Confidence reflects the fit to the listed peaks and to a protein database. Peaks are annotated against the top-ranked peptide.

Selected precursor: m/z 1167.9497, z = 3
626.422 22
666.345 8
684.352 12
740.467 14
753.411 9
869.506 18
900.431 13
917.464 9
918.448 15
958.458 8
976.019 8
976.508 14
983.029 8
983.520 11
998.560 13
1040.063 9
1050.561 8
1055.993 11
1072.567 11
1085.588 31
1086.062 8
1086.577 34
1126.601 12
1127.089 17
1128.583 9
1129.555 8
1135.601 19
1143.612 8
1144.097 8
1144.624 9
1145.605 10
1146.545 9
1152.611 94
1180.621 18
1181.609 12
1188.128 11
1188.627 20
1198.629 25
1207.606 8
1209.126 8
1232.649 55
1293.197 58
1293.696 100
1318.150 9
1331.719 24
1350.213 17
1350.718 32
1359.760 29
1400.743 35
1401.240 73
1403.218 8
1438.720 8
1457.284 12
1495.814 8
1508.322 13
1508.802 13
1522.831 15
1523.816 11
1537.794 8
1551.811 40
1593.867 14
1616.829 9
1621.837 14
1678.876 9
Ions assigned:
- 626.422: y6
- 684.352: b7-H2O
- 740.467: y7
- 869.506: y8
- 900.431: b9-NH3
- 917.464: b9
- 976.019: b19++
- 983.029: y18++
- 998.560: y9
- 1085.588: y10
- 1086.062: b21++
- 1126.601: b22-H2O++
- 1127.089: b22-NH3++
- 1135.601: b22++
- 1143.612: y21-H2O++
- 1144.097: y21-NH3++
- 1152.611: y21++
- 1180.621: b12-H2O
- 1181.609: b12-NH3
- 1188.128: y22++
- 1188.627: y22++ M+1
- 1198.629: b12
- 1209.126: b23++
- 1232.649: y11
- 1293.197: y24++
- 1293.696: y24++ M+1
- 1331.719: y12
- 1350.213: y25++
- 1350.718: y25++ M+1
- 1400.743: y26++
- 1401.240: y26++ M+1
- 1438.720: b27++
- 1457.284: y27++
- 1537.794: b15
- 1551.811: y14
- 1621.837: b31++
Peptide: IGTESTITNPLAPEIKGQ(deam)VGYVFSEENPLGVIK (confidence 95%)
Theoretical neutral mass: 3500.8290 Da | Error: -0.5 ppm | Share of listed intensity explained: 73% | Neutral mass: 3500.827 Da | Residues whose order the peaks leave open: I1-T6, P10-L11, P13-I15, K16-V19, G20-Y21, P28-V31, I32-K33

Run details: Cleavage enzyme: trypsin. Spectra were acquired by CID fragmentation; the instrument was LTQ Orbitrap Velos.